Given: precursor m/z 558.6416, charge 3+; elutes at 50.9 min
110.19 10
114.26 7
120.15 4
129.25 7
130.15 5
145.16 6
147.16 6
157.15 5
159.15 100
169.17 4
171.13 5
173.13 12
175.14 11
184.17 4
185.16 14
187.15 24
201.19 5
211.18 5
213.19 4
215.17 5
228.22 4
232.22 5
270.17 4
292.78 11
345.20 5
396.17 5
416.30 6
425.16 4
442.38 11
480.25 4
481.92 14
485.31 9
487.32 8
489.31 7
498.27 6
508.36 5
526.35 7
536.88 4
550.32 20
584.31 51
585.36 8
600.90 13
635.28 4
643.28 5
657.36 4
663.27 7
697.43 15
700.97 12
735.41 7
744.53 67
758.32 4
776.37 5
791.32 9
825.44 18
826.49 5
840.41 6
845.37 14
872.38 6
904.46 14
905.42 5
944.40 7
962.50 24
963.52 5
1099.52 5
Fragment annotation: 110.19 is immonium H; 157.15 is y1-H2O; 159.15 is a2; 169.17 is b2-H2O; 173.13 is y3^2; 175.14 is y1; 187.15 is b2; 215.17 is y2-NH3; 232.22 is y2; 292.78 is y6^2; 345.20 is y3; 416.30 is y4; 425.16 is b8^2; 480.25 is b9-H2O^2; 481.92 is y9^2 or b14^3; 487.32 is y5; 489.31 is b9^2; 550.32 is y10^2; 584.31 is y6; 585.36 is y6 M+1; 600.90 is y11^2; 657.36 is y12^2; 697.43 is y7; 700.97 is y13^2; 735.41 is y14-H2O^2; 744.53 is y14^2; 825.44 is y8; 826.49 is y8 M+1; 962.50 is y9; 963.52 is y9 M+1; 1099.52 is y10
Putative IDs: {"SVSSITHHQLPAALGR": "confident, 99%"}
Modified residues: none
Calculated monoisotopic mass: 1672.9009 Da
Error: +1.2 ppm
Intensity explained: 69%
Backbone bonds with an ion: 14 of 15
Protein's organism: Salmonella phage
Measured neutral mass: 1672.903 Da
Cleavage: one end was not made by the enzyme
Residues whose order the peaks leave open: S1-V2

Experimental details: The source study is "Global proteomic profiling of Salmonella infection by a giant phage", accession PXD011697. The sample was obtained from Salmonella phage SPN3US. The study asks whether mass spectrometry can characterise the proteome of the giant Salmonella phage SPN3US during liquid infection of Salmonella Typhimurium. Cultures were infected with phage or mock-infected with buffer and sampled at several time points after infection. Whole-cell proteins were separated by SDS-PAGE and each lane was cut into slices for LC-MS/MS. Sample details: material: cells; medium: M9CA medium with glucose. Cleavage enzyme: trypsin. For these measurements the instrument was Orbitrap Fusion Lumos. MS2 resolution: low (0.5 m/z tolerance).